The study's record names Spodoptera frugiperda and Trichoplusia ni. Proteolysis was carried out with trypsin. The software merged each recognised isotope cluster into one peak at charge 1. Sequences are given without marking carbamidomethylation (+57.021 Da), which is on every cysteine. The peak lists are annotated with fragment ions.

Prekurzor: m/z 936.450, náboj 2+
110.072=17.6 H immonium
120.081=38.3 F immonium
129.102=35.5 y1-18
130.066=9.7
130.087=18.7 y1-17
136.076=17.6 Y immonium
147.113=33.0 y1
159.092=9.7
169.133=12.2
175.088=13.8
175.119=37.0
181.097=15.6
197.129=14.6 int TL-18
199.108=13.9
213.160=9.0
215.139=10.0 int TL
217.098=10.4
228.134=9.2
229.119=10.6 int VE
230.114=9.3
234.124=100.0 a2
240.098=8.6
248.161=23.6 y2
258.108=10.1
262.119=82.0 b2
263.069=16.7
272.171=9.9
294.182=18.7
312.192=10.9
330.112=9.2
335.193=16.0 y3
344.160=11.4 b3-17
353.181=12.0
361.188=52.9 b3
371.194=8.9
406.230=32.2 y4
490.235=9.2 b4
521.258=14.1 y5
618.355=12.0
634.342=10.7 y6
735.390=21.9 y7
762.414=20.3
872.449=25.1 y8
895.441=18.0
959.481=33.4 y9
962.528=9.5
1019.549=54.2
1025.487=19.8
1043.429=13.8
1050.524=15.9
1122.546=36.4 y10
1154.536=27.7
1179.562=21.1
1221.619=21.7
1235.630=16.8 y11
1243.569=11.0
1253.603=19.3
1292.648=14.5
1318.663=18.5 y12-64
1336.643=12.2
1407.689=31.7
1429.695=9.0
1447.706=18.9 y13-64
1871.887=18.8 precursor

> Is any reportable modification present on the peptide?
Yes, list oxidation on M5.

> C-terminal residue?
Lysine (K).

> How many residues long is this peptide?
16 amino acid residues.

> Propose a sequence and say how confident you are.
1) NFVEM[+15.9949]LYSHTLDASTK (confidence 99%)